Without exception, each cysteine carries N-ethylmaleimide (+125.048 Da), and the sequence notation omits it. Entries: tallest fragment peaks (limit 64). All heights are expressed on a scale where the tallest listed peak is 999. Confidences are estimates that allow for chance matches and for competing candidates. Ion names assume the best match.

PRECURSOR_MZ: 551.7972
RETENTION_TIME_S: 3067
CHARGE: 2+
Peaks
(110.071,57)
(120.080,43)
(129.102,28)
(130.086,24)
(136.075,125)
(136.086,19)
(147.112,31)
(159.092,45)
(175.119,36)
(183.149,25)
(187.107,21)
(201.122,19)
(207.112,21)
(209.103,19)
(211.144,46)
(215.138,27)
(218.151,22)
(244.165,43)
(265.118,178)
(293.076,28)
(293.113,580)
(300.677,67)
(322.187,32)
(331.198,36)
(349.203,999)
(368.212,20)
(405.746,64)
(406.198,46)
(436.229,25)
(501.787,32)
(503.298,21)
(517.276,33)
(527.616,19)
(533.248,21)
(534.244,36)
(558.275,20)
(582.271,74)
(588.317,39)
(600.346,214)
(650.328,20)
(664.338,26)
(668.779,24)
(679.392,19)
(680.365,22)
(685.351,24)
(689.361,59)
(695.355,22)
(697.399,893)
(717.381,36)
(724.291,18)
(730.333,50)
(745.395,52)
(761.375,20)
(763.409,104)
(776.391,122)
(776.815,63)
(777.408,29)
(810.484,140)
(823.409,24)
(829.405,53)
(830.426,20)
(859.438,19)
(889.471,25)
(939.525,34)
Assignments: 175.119 [y1], 503.298 [y5], 600.346 [y6], 300.677 [y6++], 697.399 [y7], 349.203 [y7++], 810.484 [y8], 405.746 [y8++], 939.525 [y9], 293.113 [b2], 406.198 [b3], 679.392 [y7-H2O], 265.118 [a2], 183.149 [int(IP-CO)], 201.122 [int(SI)], 211.144 [int(IP)], 136.075 [imm. Y]
Possible sequences: {"YEIPPASIGR": "99%"}
PTMs: none
Molecular formula: C50H79N13O15
Theoretical neutral mass: 1101.5819 Da
Precursor mass error: -1.8 ppm
Share of listed intensity explained: 68%
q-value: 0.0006
Observed mass: 1101.580 Da
Residues the ladder does not order: A6-G9

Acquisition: The study covers Yarrowia lipolytica and Rhodotorula toruloides. Recorded for this sample: strain: IFO0880; material: cells; method: label-free data-dependent acquisition, Orbitrap Fusion Lumos. Digest: trypsin. Peptide fragmentation: HCD.